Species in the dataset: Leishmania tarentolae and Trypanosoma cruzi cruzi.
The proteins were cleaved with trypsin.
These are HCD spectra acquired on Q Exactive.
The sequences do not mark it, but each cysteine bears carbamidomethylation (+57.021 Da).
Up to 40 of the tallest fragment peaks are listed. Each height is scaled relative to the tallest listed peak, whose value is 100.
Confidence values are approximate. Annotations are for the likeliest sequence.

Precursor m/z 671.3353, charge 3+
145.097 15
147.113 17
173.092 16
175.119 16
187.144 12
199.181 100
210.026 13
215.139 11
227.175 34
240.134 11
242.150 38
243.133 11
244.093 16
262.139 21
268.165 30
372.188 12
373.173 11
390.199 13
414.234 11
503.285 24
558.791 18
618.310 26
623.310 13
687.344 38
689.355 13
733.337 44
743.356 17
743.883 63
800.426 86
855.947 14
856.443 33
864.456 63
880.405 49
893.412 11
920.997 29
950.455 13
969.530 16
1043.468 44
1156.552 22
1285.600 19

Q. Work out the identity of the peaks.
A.
y1: 147.11
a2: 199.18
internal LE-CO: 215.14
b2: 227.18
internal LQ: 242.15
internal LE: 243.13
internal EN: 244.09
y2: 262.14
y3-H2O: 372.19
y3-NH3: 373.17
y3: 390.20
y4: 503.29
y5: 618.31
y6: 733.34
b7: 856.44
y7: 880.41
y14(2+): 893.41
b8: 969.53
y8: 1043.47
y9: 1156.55
y10: 1285.60

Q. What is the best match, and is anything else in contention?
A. ILENEKEIYFDDLQDK
Estimated confidence: high
Other candidates: -

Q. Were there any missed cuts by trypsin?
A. 1, located after K6.

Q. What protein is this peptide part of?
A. Uncharacterized protein (LtaPh_1912651, A0A640KEC3, Leishmania tarentolae), residues 730 to 745.